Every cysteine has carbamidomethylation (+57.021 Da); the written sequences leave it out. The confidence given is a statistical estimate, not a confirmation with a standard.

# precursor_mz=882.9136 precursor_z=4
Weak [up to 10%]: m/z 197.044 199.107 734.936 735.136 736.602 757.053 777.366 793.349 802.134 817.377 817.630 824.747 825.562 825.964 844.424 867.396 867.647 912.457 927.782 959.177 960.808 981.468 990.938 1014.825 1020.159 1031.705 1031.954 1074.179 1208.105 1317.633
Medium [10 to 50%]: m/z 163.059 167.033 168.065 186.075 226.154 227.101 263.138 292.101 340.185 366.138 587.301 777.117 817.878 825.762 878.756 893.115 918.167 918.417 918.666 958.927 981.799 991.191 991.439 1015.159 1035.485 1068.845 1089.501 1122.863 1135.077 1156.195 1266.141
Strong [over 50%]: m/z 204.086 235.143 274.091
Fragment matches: nothing assigned
Leading candidate: unidentified
Observed mass: 3527.625 Da

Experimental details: The digestion used trypsin. Spectra were acquired by HCD fragmentation.